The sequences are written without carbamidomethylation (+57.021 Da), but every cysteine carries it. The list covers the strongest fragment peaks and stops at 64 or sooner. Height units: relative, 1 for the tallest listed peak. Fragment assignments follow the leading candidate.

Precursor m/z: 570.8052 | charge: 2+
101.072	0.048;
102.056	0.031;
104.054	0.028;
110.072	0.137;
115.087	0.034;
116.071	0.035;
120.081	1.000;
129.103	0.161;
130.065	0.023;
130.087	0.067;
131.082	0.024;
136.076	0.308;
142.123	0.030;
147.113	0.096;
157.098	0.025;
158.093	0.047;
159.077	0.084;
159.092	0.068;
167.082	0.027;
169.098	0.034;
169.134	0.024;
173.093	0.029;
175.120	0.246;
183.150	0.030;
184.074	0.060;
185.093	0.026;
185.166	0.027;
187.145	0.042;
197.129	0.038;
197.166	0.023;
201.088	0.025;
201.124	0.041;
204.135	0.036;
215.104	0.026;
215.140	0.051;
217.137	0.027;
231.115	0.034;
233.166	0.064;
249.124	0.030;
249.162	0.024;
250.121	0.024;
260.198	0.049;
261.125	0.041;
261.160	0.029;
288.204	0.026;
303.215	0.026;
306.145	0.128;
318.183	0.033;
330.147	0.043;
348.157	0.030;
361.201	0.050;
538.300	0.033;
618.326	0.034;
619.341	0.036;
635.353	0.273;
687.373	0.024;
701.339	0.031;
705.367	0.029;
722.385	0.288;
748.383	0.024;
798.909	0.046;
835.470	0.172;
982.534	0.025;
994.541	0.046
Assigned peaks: y(1)+ = 175.120, y(2)+ = 288.204, y(4)+ = 538.300, y(5)+ = 635.353, y(5)++ = 318.183, y(6)+ = 722.385, y(7)+ = 835.470, y(8)+ = 982.534, b(2)+ = 159.077, b(3)+ = 306.145, y(1)-NH3+ = 158.093, y(5)-NH3+ = 618.326, a(2)+ = 131.082, int SP-CO = 157.098, int SP-H2O = 167.082, int SP = 185.093, int LS = 201.124, int FL-CO = 233.166, int FL = 261.160, int PSY-H2O = 330.147, int PSY = 348.157, Imm-F = 120.081, Imm-Y = 136.076
Candidate sequences: {"TGFLSPSYLR": "almost certain"}
Modified residues: none; Chemical formula: C53H81N13O15; Mass error: -1.5 ppm; Backbone bonds with an ion: 7 of 9; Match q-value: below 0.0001; Organism: Neurospora crassa; Neutral mass: 1139.596 Da

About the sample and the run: The sample was prepared from Neurospora crassa. Conditions of this sample: strain: FGSC 2489; genotype: wild type; medium: Vogel's salts, pre-grown on 2% sucrose; treatment: D-xylose; dose: 2 mM; time: 2 minute. Digestion: trypsin. These spectra were measured on Q Exactive.